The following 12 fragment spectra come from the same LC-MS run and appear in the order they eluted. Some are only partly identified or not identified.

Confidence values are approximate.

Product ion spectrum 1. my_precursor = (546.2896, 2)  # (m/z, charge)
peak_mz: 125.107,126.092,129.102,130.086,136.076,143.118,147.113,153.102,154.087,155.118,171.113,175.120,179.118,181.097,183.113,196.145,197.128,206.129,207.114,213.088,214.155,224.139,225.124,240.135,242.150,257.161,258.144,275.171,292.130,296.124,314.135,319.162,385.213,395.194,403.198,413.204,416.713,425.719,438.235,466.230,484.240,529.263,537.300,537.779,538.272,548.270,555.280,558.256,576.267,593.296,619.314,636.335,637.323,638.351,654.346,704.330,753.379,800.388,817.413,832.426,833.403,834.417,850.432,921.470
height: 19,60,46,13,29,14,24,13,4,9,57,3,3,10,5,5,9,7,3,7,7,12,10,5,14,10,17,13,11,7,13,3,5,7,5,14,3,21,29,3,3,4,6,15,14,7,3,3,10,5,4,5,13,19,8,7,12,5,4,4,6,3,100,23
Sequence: [Acetyl]-KAPDTVYQK - strong
Molecular formula: C49H78N12O16
Bonds covered: 8 of 8
Labelled peaks:
y7 850.432
b1 171.113
y1-H2O 129.102
imm(Y) 136.076
y3 438.235
y1 147.113
y8 921.470
y7++ 425.719
y5 638.351
y2-NH3 258.144
precursor-NH3++ 537.779
b2 242.150
a1 143.118
internal PDTV 413.204
y2 275.171
y1-NH3 130.086
internal PDT 314.135
b6-NH3 637.323
b2-H2O 224.139
y6 753.379
internal YQ 292.130
b2-NH3 225.124
y2-H2O 257.161
internal PDTVY 576.267
b6 654.346
a2 214.155
internal PDT-H2O 296.124
internal PDTVYQ 704.330
internal PD 213.088
y4 537.300
y7-NH3 833.403
b7-NH3 800.388
b6-H2O 636.335
y7-H2O 832.426
b7 817.413
y7-H2O++ 416.713
b5 555.280
b6-NH3++ 319.162

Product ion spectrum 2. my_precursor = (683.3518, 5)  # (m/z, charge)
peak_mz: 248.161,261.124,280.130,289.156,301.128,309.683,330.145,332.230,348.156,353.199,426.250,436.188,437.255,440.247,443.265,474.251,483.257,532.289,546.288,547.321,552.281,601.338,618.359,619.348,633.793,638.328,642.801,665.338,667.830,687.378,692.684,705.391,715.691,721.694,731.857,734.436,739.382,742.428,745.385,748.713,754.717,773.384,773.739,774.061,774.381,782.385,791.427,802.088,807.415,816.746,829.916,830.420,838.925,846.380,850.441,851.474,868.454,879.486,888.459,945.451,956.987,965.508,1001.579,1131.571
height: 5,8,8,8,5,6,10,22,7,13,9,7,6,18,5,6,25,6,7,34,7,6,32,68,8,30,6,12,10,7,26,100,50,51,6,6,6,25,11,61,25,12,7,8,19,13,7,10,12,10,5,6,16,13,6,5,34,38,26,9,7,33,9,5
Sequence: FRVEPLHPDQDQTLVHYSVWPYSASQK[Carbamidomethyl]K - very weak
Labelled peaks:
y6 705.391
b18+++ 721.694
b7 879.486
y7 868.454
y4 547.321
y8 965.508
y5 618.359
b16+++ 638.328
b17+++ 692.684
b15++ 888.459
b19+++ 754.717
b6 742.428
y8++ 483.257
y2 332.230
b7++ 440.247
b14++ 838.925
b13++ 782.385
y6++ 353.199
b13-H2O++ 773.384
b20+++ 816.746
internal PYS-H2O 330.145
b11++ 667.830
internal PY 261.124
internal PYS 348.156
b16++ 956.987
b9++ 546.288
y6-H2O 687.378
b4 532.289
y8-H2O++ 474.251
b14-NH3++ 830.420
y5++ 309.683
b12++ 731.857
y5-NH3 601.338
y7-H2O 850.441
b19++ 1131.571
internal HY 301.128
b14-H2O++ 829.916
y3-NH3 443.265

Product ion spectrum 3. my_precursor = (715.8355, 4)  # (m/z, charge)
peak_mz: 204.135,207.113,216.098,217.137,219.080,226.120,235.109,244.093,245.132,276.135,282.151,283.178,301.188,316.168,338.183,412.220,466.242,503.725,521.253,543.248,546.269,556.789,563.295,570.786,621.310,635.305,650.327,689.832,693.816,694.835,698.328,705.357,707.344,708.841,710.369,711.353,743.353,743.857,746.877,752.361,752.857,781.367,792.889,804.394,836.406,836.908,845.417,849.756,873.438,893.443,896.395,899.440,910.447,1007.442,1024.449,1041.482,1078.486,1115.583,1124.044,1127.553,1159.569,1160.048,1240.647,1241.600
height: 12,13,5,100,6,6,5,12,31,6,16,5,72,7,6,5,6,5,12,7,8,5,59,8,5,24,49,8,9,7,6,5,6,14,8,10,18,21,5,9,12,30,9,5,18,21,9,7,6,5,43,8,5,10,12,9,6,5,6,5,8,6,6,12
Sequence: AIVM[Oxidation]AHAPD[Dehydrated]HVEFSVSFQDMSPQYR - moderate; or AIVMAH[Oxidation]APD[Dehydrated]HVEFSVSFQDMSPQYR - very weak
Too few site-determining ions to place the modification firmly.
Labelled peaks for the leading candidate:
y4 563.295
y5 650.327
y7 896.395
y6 781.367
b12++ 635.305
b14-H2O++ iso1 743.857
b16-H2O++ iso1 836.908
b16-H2O++ 836.406
b14-H2O++ 743.353
y4++ 282.151
b13++ 708.841
internal FS-CO 207.113
b14++ iso1 752.857
b10++ 521.253
internal QD 244.093
y8 1024.449
b15-H2O++ 792.889
b14++ 752.361
b7 710.369
y4-NH3 546.269
b11++ 570.786
y3 466.242
internal PQ 226.120
internal M[Oxidation]A 219.080
y2 338.183
internal FQ 276.135
y8-H2O++ 503.725
internal FS 235.109
internal QD-CO 216.098

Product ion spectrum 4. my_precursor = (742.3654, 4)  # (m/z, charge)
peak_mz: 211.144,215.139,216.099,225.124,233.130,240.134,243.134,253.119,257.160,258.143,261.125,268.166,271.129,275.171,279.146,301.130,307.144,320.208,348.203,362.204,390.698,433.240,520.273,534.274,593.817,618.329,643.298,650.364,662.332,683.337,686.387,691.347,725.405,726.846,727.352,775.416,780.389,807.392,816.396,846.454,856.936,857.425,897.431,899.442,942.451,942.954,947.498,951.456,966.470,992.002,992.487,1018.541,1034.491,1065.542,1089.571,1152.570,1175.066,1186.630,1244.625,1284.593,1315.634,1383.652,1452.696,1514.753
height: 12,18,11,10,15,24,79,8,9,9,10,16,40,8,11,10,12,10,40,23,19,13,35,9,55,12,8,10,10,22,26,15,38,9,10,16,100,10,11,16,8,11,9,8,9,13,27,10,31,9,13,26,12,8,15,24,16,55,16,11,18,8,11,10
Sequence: [Acetyl]-VEPLHPDQDQTLVHYSVWPYSASQK - moderate
Labelled peaks:
y7 780.389
a2 243.134
b2 271.129
internal PLH 348.203
y5 520.273
y8 966.470
y10 1152.570
y3 362.204
y6 683.337
y7++ 390.698
internal TL 215.139
y11 1315.634
y20++ 1175.066
internal PY-CO 233.130
b17-NH3++ 992.487
y4 433.240
internal PL 211.144
b5 618.329
y12 1452.696
internal SQ 216.099
b20+++ 816.396
b11-H2O 1284.593
b16++ 951.456
internal PY 261.125
b13 1514.753
y12++ iso1 727.352
internal HY 301.130
y2-NH3 258.143
y24+++ 942.451
y12++ 726.846
y2-H2O 257.160
y23+++ 899.442
b2-H2O 253.119
y9 1065.542
y2 275.171

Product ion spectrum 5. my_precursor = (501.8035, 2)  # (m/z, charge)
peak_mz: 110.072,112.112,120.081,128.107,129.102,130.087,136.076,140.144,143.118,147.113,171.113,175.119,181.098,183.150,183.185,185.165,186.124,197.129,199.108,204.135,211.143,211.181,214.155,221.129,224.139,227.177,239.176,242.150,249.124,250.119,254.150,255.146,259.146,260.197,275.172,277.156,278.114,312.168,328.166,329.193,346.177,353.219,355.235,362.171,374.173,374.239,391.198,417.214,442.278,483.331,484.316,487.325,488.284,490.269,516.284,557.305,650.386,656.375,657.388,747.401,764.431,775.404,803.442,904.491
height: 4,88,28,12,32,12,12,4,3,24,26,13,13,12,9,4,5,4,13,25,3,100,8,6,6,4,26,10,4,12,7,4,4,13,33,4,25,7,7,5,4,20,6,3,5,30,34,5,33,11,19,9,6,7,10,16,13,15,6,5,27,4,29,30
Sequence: [Delta:H(2)C(2)]-VLNYIVAGK - strong
Bonds covered: 7 of 8
Labelled peaks:
a2 211.181
internal LNY 391.198
y3 275.172
y1-H2O 129.102
y4 374.239
y7 764.431
b2 239.176
y2 204.135
y1 147.113
b3 353.219
y6 650.386
y1-NH3 130.087
imm(Y) 136.076
b4 516.284
y5 487.325
internal NYIV 490.269
a4 488.284
y7-NH3 747.401
y2-H2O 186.124

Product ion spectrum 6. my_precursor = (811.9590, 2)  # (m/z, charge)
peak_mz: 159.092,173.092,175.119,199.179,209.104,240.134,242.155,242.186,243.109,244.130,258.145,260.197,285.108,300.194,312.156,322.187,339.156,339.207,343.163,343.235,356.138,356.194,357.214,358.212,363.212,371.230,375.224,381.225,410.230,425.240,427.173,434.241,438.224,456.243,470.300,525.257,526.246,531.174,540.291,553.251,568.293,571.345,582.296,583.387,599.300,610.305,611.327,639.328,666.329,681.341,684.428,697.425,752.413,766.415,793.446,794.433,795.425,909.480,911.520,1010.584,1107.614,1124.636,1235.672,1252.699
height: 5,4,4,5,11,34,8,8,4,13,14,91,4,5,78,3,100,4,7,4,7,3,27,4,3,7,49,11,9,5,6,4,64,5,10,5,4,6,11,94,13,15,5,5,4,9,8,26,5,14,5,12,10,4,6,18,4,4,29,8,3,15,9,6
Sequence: GSIIQNVVN[Ammonia-loss]NLIIDK - very weak; or GSIIQNVVNN[Ammonia-loss]LIIDK - very weak
Too few site-determining ions to place the modification firmly.
Labelled peaks for the leading candidate:
y3 375.224
b3-H2O 240.134
y8 911.520
y3-H2O 357.214
y10 1124.636
b3 258.145
y2-H2O 244.130
y6-H2O 697.425
y4-H2O 470.300
y11-NH3 1235.672
y9 1010.584
b4 371.230
y11 1252.699
y5-H2O 583.387
y7-NH3 795.425
a4 343.235
internal IQN 356.194
y10-NH3 1107.614

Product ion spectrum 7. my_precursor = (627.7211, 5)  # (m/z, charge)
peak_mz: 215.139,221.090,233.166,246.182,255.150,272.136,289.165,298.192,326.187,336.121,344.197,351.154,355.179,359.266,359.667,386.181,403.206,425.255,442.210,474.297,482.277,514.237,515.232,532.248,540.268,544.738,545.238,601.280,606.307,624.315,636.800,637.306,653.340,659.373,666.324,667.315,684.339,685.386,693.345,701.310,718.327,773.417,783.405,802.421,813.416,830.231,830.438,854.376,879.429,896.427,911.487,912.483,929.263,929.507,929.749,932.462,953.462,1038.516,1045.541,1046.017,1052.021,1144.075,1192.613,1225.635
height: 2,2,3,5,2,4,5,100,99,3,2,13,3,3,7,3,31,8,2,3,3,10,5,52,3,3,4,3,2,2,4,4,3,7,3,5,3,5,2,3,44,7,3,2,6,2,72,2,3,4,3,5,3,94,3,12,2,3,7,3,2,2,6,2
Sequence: IAYGDGVDKHTDLVSWK[Carbamidomethyl]FITLWENNR - weak
Labelled peaks:
y4 532.248
y5 718.327
y3 403.206
y5-NH3++ 351.154
y7 932.462
y4-H2O 514.237
y5++ 359.667
y8 1045.541
y9 1192.613
y2 289.165
b12++ iso1 637.306
b12++ 636.800
y2-NH3 272.136
y3-NH3 386.181
b13-H2O++ 684.339
b16++ 879.429
internal YGD 336.121
internal SWK[Carbamidomethyl]F 606.307
b13++ 693.345
b20-NH3++ 1144.075
precursor-NH3^5 624.315

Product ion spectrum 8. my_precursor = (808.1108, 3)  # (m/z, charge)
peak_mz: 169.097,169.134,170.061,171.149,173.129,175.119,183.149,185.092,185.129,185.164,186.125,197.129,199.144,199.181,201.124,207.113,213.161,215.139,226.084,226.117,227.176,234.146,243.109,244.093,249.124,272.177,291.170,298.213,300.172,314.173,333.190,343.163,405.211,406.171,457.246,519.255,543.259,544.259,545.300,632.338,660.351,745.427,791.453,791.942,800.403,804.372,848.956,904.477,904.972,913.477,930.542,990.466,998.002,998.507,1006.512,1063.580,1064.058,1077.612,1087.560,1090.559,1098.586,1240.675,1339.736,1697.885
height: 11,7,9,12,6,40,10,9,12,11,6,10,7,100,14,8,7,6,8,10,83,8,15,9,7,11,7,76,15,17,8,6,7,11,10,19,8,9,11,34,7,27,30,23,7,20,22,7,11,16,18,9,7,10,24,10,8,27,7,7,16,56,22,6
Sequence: LIALWENNKVYFK[Carboxymethyl]ILNTER - weak; or LIALWENNK[Carboxymethyl]VYFKILNTER - very weak
Too few site-determining ions to place the modification firmly.
Labelled peaks for the leading candidate:
a2 199.181
b2 227.176
b3 298.213
y1 175.119
y5 632.338
y6 745.427
y15++ 1006.512
y12++ 791.942
y13++ 848.956
y4 519.255
y17++ 1098.586
y14++ 913.477
internal LW 300.172
internal IA 185.129
internal LW-CO 272.177
y14-NH3++ 904.972
y15-NH3++ iso1 998.507
internal EN 244.093
internal LWEN 543.259
internal EN-H2O 226.084
y14-H2O++ 904.477
y15-NH3++ 998.002
y3 405.211

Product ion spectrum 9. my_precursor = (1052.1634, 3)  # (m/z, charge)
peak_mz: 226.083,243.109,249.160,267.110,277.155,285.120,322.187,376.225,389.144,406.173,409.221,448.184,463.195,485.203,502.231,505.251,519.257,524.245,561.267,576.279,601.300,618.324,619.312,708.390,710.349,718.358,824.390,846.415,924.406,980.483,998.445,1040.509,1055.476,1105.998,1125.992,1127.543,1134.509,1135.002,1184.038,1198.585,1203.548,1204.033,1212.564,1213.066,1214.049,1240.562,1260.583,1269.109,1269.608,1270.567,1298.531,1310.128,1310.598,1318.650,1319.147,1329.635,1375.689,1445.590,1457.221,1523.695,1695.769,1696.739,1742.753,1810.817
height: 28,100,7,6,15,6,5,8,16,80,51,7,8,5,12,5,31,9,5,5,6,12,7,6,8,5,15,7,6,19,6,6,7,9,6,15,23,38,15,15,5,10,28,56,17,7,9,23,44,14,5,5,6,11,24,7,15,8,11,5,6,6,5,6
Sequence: NQYLVLGVGTNWNGDH[Carbamidomethyl]MAFGVNSVDSFR - moderate; or NQYLVLGVGTNWNGD[Carbamidomethyl]HMAFGVNSVDSFR - very weak
Too few site-determining ions to place the modification firmly.
Labelled peaks for the leading candidate:
b2 243.109
b3 406.173
y22++ iso1 1213.066
y3 409.221
y23++ iso1 1269.608
y20++ iso1 1135.002
b4 519.257
y22++ 1212.564
b2-NH3 226.083
y20++ 1134.509
y23++ 1269.109
y9 980.483
b22-H2O++ 1214.049
b3-NH3 389.144
y21++ 1184.038
y11 1198.585
y10 1127.543
y7 824.390
internal YL 277.155
b5 618.324
b4-NH3 502.231
y22-NH3++ 1204.033
y19++ 1105.998
y4 524.245
y23-NH3++ 1260.583
y6 710.349
internal YLV 376.225
internal YL-CO 249.160
y12 1329.635
y18++ 1055.476
b5-NH3 601.300
y15 1695.769
y20-NH3++ 1125.992
y17++ 998.445
y13 1523.695
y2 322.187
y24-NH3++ 1310.128
y22-H2O++ 1203.548

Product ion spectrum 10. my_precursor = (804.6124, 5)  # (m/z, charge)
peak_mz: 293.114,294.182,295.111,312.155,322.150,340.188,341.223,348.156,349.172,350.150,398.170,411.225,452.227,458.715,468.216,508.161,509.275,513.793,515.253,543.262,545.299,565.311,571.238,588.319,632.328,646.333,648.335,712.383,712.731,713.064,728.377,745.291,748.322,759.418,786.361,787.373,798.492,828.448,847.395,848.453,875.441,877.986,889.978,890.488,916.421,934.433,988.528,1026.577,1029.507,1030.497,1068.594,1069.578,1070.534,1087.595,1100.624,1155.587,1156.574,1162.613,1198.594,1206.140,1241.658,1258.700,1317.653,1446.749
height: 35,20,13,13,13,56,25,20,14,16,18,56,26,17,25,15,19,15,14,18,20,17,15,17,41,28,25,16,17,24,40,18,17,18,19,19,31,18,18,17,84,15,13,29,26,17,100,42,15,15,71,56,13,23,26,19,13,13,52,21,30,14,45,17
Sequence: VYNQDQVSIM[Oxidation]FPVASGMPFIFK[Carbamidomethyl]YKEPAVIHFQSK - very weak; or VYNQDQVSIM[Oxidation]FPVASGMPFIFKYK[Carbamidomethyl]EPAVIHFQSK - very weak
Too few site-determining ions to place the modification firmly.
Labelled peaks for the leading candidate:
y17++ 1068.594
y9 1026.577
y21++ 1241.658
y5 646.333
b8-H2O 916.421
y17+++ iso1 713.064
y20++ 1206.140
y4 509.275
b7 847.395
y6 759.418
internal PVASGM 543.262
b8 934.433
b6 748.322
y17+++ 712.731
b9-H2O 1029.507
b9-NH3 1030.497
y9++ 513.793
y14++ 889.978
y19++ 1162.613

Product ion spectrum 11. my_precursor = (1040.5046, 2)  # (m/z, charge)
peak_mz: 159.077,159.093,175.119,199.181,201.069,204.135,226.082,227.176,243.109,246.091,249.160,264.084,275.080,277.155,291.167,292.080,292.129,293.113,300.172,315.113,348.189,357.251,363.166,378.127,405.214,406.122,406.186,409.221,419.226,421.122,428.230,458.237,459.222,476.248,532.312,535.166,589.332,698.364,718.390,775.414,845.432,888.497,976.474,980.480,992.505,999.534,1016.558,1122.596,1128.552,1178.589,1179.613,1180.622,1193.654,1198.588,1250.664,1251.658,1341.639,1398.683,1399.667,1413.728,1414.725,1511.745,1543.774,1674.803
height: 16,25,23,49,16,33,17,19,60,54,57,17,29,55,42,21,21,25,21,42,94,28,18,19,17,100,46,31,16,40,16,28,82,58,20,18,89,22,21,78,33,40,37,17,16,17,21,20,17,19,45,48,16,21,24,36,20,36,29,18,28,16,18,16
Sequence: LYEYLGYWYTE[Carbamidomethyl]ANPLK - very weak; or LYEYLGYWYTEANPLK[Carbamidomethyl] - very weak
Too few site-determining ions to place the modification firmly.
Labelled peaks for the leading candidate:
a2 249.160
b2 277.155
y11 1398.683
y3 357.251
imm(W) 159.093
y10 1341.639
y9 1178.589
y13 1674.803
y8 992.505
y12 1511.745

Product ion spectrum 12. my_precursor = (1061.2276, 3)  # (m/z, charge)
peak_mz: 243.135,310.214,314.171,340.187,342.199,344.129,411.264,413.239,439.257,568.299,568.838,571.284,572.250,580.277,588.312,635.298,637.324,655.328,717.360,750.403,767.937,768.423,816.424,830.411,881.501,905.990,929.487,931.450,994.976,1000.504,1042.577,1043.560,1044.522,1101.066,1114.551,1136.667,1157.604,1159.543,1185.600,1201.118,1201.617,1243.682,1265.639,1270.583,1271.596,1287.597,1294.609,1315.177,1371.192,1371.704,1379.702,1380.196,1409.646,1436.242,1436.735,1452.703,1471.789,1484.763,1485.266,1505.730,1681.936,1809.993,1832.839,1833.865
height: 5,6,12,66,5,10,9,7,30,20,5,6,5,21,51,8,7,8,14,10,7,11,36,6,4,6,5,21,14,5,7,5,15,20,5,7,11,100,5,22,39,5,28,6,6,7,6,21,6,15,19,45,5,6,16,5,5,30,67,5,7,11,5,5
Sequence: VIPLEVESILVRPTEAFQPMDVEPQTSR isolated at M+1 - very strong
Molecular formula: C141H230N36O45S
Bonds covered: 18 of 27
Labelled peaks:
y10 1159.543
y26++ iso1 1485.266
internal PLE 340.187
y5 588.312
y24++ iso1 1380.196
y21++ iso1 1201.617
y7 816.424
y26++ 1484.763
internal PLEV 439.257
y22++ 1265.639
y21++ 1201.118
y23++ 1315.177
y10++ 580.277
y8 931.450
y19++ 1101.066
internal PLEVE 568.299
y24++ 1379.702
y25++ iso1 1436.735
y18++ 1044.522
y24-NH3++ iso1 1371.704
y6 717.360
y17++ 994.976
y20++ 1157.604
internal PMD 344.129
y11-H2O++ 635.298
internal PLEVES 655.328
y11 1287.597
y5-NH3 571.284
y11-NH3 iso1 1271.596
y24-NH3++ 1371.192
b3 310.214
y11-NH3 1270.583
y25++ 1436.242
y13 1505.730
y16 1832.839
internal LE 243.135

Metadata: Species: Bombyx mori. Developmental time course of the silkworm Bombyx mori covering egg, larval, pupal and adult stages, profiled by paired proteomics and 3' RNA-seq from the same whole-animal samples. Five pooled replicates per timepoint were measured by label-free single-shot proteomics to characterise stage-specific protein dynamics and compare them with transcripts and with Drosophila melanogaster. Sample conditions: material: whole animal; time: egg, freshly laid (white); stage: egg. The digestion used trypsin. Instrument: Orbitrap Exploris 480, HCD.